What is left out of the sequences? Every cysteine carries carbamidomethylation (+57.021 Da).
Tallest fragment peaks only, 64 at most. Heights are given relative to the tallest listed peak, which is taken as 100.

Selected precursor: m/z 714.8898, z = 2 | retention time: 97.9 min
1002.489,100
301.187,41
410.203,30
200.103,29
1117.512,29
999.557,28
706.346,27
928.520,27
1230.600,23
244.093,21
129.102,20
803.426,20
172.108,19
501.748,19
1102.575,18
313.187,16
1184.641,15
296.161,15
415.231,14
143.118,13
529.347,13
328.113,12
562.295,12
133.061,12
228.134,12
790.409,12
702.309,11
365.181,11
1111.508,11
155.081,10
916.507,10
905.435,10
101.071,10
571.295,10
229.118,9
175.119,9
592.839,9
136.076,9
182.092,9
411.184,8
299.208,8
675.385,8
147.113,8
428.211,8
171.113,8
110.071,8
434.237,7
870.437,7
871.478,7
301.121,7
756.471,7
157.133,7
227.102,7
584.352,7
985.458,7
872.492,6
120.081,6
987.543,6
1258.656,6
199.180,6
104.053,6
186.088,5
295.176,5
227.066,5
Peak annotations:
- y1, 147.113
- y8, 803.426
- y9, 916.507
- y10, 987.543
- y11, 1102.575
- y13, 1258.656
- b2, 171.113
- b3, 228.134
- y1-H2O, 129.102
- a2, 143.118
Rank 1: GIGVDAIADAALTNK
Conf.: 0.90
PTMs: none
Elemental formula: C61H105N17O22
Calculated mass: 1427.7620 Da
Cleavages seen: 7 of 14
Measured neutral mass: 1427.765 Da
Order not shown by the fragments: G1-I2, A8-N14
Probable second peptide in the scan: QALDPDDIFNPGK, charge 2, m/z 715.35; its peaks: b2 200.103, y3 301.187, b3 313.187, y4 415.231, b4 428.211, y5 562.295, y6 675.385, y7 790.409, y8 905.435, y9 1002.489, y10 1117.512, y11 1230.600

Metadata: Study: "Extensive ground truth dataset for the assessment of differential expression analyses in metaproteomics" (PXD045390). Enzyme: trypsin. Precursors were fragmented using HCD; instrument: Orbitrap Exploris 480.